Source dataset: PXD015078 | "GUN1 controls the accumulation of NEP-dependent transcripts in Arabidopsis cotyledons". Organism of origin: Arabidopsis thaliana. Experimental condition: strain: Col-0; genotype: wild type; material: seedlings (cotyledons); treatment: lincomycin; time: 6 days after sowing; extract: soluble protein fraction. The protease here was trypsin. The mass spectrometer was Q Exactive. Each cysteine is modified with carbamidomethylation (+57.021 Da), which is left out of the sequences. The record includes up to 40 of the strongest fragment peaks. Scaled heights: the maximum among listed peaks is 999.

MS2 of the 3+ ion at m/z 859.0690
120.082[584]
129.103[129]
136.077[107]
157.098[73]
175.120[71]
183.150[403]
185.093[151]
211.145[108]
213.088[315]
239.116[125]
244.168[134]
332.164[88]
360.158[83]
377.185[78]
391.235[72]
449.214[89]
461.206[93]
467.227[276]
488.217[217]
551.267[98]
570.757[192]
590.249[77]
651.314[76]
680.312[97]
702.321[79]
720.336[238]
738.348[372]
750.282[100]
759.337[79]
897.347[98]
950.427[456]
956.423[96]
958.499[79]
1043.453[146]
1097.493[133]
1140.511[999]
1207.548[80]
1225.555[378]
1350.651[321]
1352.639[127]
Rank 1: HTIDPSSPDFQPIPSFEECFPK, almost certain, 99%
PTMs: only the fixed ones
Chemical formula: C117H167N27O37S
Theoretical neutral mass: 2574.1737 Da
Mass error: +4.5 ppm
Bond coverage: 14 of 21
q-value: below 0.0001
Order taken from the database: H1-T2, I3-D4, P5-S6, P8-D9, P12-I13, F16-E17, P21-K22
Labelled peaks:
120.082[584] "imm F"
129.103[129] "y1-H2O"
136.077[107] "n/a"
157.098[73] "int PS-CO"
175.120[71] "n/a"
183.150[403] "int PI-CO"
185.093[151] "int PS"
211.145[108] "int PI"
213.088[315] "int DP"
239.116[125] "b2"
244.168[134] "y2"
332.164[88] "int PSF"
360.158[83] "int PDF"
377.185[78] "n/a"
391.235[72] "y3"
449.214[89] "b4-H2O"
461.206[93] "int PSFE"
467.227[276] "b4"
488.217[217] "int PDFQ"
551.267[98] "y4"
570.757[192] "y9²⁺"
590.249[77] "int PSFEE"
651.314[76] "b6"
680.312[97] "y5"
702.321[79] "n/a"
720.336[238] "b7-H2O"
738.348[372] "b7"
750.282[100] "int PSFEEC"
759.337[79] "n/a"
897.347[98] "n/a"
950.427[456] "b9"
956.423[96] "y7"
958.499[79] "n/a"
1043.453[146] "y8"
1097.493[133] "b10"
1140.511[999] "y9"
1207.548[80] "b11-H2O"
1225.555[378] "b11"
1350.651[321] "y11"
1352.639[127] "n/a"